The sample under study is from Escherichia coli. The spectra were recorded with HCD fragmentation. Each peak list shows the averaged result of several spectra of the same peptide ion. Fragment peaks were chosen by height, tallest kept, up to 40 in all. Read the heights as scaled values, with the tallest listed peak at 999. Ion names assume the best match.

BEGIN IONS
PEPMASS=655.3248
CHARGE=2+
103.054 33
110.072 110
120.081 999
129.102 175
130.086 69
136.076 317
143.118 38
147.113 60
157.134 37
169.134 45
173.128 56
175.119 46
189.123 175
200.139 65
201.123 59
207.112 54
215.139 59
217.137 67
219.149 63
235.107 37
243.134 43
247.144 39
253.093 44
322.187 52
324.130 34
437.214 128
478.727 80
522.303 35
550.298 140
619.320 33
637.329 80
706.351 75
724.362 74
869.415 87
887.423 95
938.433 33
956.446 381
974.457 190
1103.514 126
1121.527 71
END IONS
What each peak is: 110.072 (imm. H), 120.081 (imm. F), 136.076 (imm. Y), 157.134 (a2), 173.128 (internal-IS-CO), 189.123 (y2), 201.123 (internal-IS), 207.112 (internal-SF-CO), 219.149 (internal-FV-CO), 235.107 (internal-SF), 247.144 (internal-FV), 253.093 (internal-HD), 322.187 (b3), 324.130 (internal-AHD), 437.214 (b4), 478.727 (b9-H2O++), 522.303 (a5), 550.298 (b5), 619.320 (b6-H2O), 637.329 (b6), 706.351 (b7-H2O), 724.362 (b7), 869.415 (b8-H2O), 887.423 (b8), 956.446 (b9-H2O), 974.457 (b9), 1103.514 (b10-H2O), 1121.527 (b10)
Peptide call: IAHDISSYSFVA (confidence 99%)
Matched intensity: 83% | Source protein: Enoyl-[acyl-carrier-protein] reductase [NADH] FabI (fabI, P0AEK4) | Protein's organism: Escherichia coli | Order not shown by the fragments: I1-H3, V11-A12